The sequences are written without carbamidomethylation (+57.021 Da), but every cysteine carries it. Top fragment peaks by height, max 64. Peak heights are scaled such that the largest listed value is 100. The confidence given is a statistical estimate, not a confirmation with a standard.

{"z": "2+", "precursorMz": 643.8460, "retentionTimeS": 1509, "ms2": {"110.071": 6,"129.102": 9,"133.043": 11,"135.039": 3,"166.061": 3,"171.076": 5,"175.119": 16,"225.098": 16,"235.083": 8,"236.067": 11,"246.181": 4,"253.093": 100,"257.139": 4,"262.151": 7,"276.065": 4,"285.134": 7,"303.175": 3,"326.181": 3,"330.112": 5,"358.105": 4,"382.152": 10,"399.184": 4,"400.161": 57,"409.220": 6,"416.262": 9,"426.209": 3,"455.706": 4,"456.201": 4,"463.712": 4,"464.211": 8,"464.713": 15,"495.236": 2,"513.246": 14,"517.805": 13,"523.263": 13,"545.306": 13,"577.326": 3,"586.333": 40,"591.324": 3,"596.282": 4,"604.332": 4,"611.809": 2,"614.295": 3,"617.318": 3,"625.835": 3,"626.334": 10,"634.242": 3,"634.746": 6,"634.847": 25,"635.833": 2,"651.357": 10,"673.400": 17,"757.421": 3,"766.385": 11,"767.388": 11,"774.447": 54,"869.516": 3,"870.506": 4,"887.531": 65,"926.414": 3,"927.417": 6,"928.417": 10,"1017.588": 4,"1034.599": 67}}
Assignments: y1 (175.12), y2 (303.18), y3 (416.26), y4 (545.31), y5 (673.40), y6 (774.45), y7 (887.53), y8 (1034.60), y8^2+ (517.81), y9^2+ (586.33), b2 (253.09), b3 (400.16), b4 (513.25), b5 (614.30), y6-17 (757.42), y7-18 (869.52), y7-17 (870.51), y9-18^2+ (577.33), b2-18 (235.08), b3-18 (382.15), b4-18 (495.24), b5-18 (596.28), a2 (225.10), p-18^2+ (634.85), int HF-28 (257.14), int HF (285.13), imm(H) (110.07)
Sequence: DHFLTKELQR (high)
Modifications: none
Calculated mass: 1285.6779 Da
Mass error: -0.3 ppm
Share of listed intensity explained: 72%
Backbone bonds with an ion: 9 of 9
Stretches of unproven order: none

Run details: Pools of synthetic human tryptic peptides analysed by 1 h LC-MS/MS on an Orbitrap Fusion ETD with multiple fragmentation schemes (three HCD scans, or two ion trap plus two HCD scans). Recorded for this sample: run type: standard. Spectra were acquired by HCD fragmentation. The sample consists of synthetic peptides.